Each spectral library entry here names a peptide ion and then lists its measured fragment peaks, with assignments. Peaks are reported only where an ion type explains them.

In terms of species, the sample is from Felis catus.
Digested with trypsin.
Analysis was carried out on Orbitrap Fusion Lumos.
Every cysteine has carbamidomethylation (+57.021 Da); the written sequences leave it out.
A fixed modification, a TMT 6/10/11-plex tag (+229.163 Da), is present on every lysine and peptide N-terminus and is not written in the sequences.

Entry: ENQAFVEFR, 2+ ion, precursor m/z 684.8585
112.0865	5	R-NH3 immonium
120.0801	32	F immonium
158.0914	18	y1-NH3
175.1179	53	y1
230.1689	47	tag ion
305.1594	24	y2-NH3
314.1437	5	NQA internal
322.1859	100	y2
331.2170	17	a1
359.2111	20	b1
434.2003	4	y3-NH3
451.2271	5	y3
473.2538	13	b2
573.3196	7	a3
601.3118	33	b3
644.3526	14	a4
672.3482	57	b4
675.8483	6	parent-H2O++
676.3437	20	parent-NH3++
697.3633	10	y5
768.3995	14	y6
791.4199	15	a5
819.4147	78	b5
896.4554	7	y7
918.4824	34	b6
1010.4998	34	y8
1047.5248	84	b7
Reliability: secure